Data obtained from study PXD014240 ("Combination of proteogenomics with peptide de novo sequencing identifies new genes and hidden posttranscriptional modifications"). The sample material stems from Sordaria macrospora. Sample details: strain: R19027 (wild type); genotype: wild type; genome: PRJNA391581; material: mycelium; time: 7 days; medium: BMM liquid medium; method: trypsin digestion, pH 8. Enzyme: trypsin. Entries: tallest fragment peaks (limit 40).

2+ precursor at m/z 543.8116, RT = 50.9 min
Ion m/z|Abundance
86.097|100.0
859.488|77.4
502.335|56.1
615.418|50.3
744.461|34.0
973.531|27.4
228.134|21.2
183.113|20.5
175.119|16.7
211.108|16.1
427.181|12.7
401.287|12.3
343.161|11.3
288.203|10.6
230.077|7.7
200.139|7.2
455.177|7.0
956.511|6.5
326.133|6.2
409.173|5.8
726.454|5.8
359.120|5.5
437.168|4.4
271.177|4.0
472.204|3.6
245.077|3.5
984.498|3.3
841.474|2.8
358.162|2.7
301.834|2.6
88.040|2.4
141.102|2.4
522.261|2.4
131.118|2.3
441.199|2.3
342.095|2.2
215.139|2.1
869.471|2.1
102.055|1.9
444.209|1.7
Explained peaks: y(1) = 175.119, y(2) = 288.203, y(3) = 401.287, y(4) = 502.335, y(5) = 615.418, y(6) = 744.461, y(7) = 859.488, y(8) = 973.531, b(2) = 228.134, b(3) = 343.161, b(4) = 472.204, y(2)-NH3 = 271.177, y(6)-H2O = 726.454, y(7)-H2O = 841.474, y(8)-NH3 = 956.511, b(2)-NH3 = 211.108, b(3)-NH3 = 326.133, b(4)-NH3 = 455.177, a(2) = 200.139, a(4) = 444.209, int(LT) = 215.139, int(ND) = 230.077, int(DE) = 245.077, int(DEL) = 358.162, int(NDE) = 359.120, imm. L/I = 86.097, imm. D = 88.040, imm. E = 102.055
Interpretation: LNDELTILR (prob. 0.99)
Molecular formula: C47H83N13O16 | Precursor error: +0.5 ppm | Cleavages seen: 8 of 8 | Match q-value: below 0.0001 | Organism: Sordaria macrospora | Precursor neutral mass: 1085.609 Da | Order taken from the database: none